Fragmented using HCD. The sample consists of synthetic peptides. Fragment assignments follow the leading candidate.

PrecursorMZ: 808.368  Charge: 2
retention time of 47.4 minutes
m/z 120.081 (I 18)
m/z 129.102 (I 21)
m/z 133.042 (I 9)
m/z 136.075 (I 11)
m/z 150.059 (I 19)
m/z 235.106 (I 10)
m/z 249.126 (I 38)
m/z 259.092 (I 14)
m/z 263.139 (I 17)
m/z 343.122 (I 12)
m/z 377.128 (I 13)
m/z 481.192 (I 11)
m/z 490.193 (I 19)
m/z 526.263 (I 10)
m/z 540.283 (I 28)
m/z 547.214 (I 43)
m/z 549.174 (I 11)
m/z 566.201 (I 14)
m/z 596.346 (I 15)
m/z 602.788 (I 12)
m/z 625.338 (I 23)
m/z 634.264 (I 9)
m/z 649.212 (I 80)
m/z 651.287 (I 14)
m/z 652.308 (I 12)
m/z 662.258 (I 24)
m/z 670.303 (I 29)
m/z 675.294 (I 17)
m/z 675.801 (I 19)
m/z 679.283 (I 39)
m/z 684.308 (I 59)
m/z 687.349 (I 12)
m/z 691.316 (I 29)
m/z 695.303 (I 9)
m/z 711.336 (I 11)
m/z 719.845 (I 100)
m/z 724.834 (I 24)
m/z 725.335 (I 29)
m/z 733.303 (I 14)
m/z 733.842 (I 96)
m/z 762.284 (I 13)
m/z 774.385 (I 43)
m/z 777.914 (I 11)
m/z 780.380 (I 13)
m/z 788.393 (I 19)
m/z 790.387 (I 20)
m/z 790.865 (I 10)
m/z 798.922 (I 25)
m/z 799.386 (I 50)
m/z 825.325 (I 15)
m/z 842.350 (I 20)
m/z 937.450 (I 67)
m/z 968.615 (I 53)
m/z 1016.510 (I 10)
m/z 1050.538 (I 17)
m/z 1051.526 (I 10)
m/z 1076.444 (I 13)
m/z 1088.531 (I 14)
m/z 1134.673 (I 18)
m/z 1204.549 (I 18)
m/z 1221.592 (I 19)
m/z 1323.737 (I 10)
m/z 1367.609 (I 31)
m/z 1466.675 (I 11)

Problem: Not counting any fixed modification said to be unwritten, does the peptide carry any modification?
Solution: Yes. What should be reported: carbamidomethylation on C3.

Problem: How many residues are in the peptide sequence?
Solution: Length: 13 residues.

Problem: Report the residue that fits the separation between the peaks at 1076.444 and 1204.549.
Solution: The two peaks differ by 128.105; this matches lysine (K), residue mass 128.095.

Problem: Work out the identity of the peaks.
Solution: 150.059 [y1] | 249.126 [y2] | 540.283 [y4] | 687.349 [y5] | 774.385 [y6] | 937.450 [y7] | 1050.538 [y8] | 1221.592 [y10] | 691.316 [y11(2+)] | 235.106 [b2] | 566.201 [b5] | 679.283 [b6] | 842.350 [b7] | 1076.444 [b9] | 1204.549 [b10] | 1367.609 [b11] | 684.308 [b11(2+)] | 1466.675 [b12] | 733.842 [b12(2+)] | 377.128 [b3-18] | 549.174 [b5-17] | 662.258 [b6-17] | 825.325 [b7-17] | 675.294 [b11-18(2+)] | 675.801 [b11-17(2+)] | 724.834 [b12-18(2+)] | 725.335 [b12-17(2+)] | 651.287 [a6] | 263.139 [int(YV)] | 526.263 [int(YSFK)] | 120.081 [immonium F] | 133.042 [immonium C(cam)] | 136.075 [immonium Y]

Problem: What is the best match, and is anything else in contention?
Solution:
1) FSC(+57.02)GNIYSFKYVM (99%)

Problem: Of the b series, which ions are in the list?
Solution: b2, b5, b6, b7, b9, b10, b11 and b12.